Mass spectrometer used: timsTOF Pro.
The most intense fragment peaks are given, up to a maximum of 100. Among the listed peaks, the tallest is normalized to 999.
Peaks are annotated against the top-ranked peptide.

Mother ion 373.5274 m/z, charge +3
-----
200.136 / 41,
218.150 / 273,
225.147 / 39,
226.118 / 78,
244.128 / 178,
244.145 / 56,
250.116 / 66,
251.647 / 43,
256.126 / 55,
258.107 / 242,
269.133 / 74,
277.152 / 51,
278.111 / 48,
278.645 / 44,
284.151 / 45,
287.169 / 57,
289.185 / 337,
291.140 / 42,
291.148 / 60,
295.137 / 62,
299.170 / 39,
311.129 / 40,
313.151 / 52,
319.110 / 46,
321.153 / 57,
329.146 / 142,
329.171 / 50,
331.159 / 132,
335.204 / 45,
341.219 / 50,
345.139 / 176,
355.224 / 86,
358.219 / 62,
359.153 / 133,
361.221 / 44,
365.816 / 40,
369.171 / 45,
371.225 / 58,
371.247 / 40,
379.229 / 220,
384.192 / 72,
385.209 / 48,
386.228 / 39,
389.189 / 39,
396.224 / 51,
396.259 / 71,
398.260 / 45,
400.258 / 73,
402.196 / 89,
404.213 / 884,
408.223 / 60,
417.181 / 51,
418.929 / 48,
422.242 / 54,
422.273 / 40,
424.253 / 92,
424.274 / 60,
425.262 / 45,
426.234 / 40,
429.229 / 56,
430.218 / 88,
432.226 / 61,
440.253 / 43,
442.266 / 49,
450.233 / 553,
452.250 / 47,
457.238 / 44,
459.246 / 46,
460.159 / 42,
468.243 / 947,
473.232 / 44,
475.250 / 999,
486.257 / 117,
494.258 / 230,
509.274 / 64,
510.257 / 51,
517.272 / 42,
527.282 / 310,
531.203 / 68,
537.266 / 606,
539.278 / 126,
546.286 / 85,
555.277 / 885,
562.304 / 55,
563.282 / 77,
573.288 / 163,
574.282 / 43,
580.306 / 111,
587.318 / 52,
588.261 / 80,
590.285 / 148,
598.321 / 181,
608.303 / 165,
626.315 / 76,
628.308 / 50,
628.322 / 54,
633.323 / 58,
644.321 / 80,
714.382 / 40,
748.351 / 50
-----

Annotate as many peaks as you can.
218.150 y2
244.128 internal-KD
258.107 internal-AAD
289.185 y3
313.151 internal-KDS-H2O
329.146 internal-AADA
331.159 internal-KDS
345.139 internal-DSAA
371.225 b3
402.196 internal-KDSA
404.213 y4
430.218 y9-NH3++
457.238 y5-H2O
468.243 b4-H2O
475.250 y5
486.257 b4
546.286 y6
555.277 b5-H2O
573.288 b5
626.315 b6-H2O
633.323 y7
644.321 b6
748.351 y8

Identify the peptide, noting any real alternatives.
ELKDSAADAAK, 99%

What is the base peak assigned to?
The ion observed at m/z 475.250 is y5. It represents the last 5 residues (ADAAK), charge 1+.

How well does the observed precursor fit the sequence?
m/z calculated: 373.5278. Resulting error: -1.0 ppm.

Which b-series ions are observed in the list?
b3, b4, b5 and b6.